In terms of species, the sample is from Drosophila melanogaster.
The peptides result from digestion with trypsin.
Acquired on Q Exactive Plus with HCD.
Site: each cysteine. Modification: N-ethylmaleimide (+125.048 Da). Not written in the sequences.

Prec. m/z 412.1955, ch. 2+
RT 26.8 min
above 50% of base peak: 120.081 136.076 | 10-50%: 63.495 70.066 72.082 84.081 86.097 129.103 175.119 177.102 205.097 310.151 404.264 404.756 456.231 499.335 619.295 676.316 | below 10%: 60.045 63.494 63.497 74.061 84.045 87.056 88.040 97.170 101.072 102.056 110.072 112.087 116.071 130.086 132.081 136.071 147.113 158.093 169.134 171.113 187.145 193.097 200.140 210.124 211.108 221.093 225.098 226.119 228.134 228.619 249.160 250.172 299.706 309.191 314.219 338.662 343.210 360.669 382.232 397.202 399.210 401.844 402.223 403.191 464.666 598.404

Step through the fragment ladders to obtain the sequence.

In neutral form, the 2+ precursor at m/z 412.1955 has a mass of 822.376 Da.

Here is the y series, read from the C-terminus and starting from water plus a proton (19.018):
y1 175.119: +156.101 = R
y3 399.210: +224.091 = a gap that may be H + S (this step gives no order)
y4 456.231: +57.021 = G
y5 619.295: +163.064 = Y
y6 676.316: +57.021 = G
From the final y ion to the full peptide (MH+): 147.07 = F

That gives FGYG(224.091 Da)R; these steps do not settle the rest.

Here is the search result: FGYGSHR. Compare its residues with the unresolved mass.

224.091 Da is SH, whose residues add up to 224.091.
Peptide mass: 822.377 Da (calculated).

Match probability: 95%
Peak identities: imm. S (60.045); imm. H (110.072); imm. R-NH3 (112.087); imm. F (120.081); imm. Y (136.076); y1-NH3 (158.093); y1 (175.119); a2 (177.102); int. GY-CO (193.097); b2 (205.097); int. GY (221.093); int. SH (225.098); y4 2+ (228.619); y5 2+ (310.151); y6 2+ (338.662); y3 (399.210); precursor-H2O 2+ (403.191); y4 (456.231); y5 (619.295); y6 (676.316)